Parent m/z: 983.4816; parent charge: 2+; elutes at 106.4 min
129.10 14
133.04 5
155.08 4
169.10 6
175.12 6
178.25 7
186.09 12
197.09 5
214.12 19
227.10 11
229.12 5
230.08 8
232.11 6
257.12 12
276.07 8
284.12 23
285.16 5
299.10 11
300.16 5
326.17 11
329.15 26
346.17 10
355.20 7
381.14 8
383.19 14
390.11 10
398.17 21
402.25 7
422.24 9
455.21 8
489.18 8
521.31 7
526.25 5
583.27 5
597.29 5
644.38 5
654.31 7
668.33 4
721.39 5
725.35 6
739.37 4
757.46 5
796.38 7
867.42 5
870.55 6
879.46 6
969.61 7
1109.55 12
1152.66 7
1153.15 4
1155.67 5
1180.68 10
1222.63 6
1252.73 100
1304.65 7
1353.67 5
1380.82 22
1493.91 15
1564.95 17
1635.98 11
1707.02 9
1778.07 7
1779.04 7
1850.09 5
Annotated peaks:
422.24 y3 +FQK
521.31 y4 +V
721.39 y6 +AE
879.46 y8 +SA
1109.55 y10 +TE
1222.63 y11 +I
1353.67 y12 +M
186.09 b2 +GQ
257.12 b3 +A
129.10 y1-H2O
668.33 y12-H2O++
Assignment: GQAAGDLMITESAAEVFQK
Reliability: highly likely, 90%
Molecular formula: C84H136N22O30S
Theoretical neutral mass: 1964.9513 Da
Matched intensity: 14%
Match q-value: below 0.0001
Protein: Copper amine oxidase-like protein (Moth_2343, Q2RG10)
Taxon: Moorella thermoacetica
Precursor neutral mass: 1964.949 Da
Residues the ladder does not order: G1-Q2, A4-L7, T10-E11, S12-A13, A14-E15, F17-K19
Likely interfering peptide: VNDC(+57.02)VGPEVEAAAAALKPGEVLLLENLR [z=3] - y1 175.12, b2 214.12, b3 329.15, y3 402.25, b4 489.18, y5 644.38, y6 757.46, y7 870.55, y8 969.61, y10 1155.67, y11 1252.73, y12 1380.82, y13 1493.91, y14 1564.95, y15 1635.98, y16 1707.02

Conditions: Sample organism: Moorella thermoacetica ATCC 39073. Sample details: strain: ATCC 39073. The digestion used trypsin. Mass spectrometer Orbitrap Fusion Lumos, fragmentation HCD.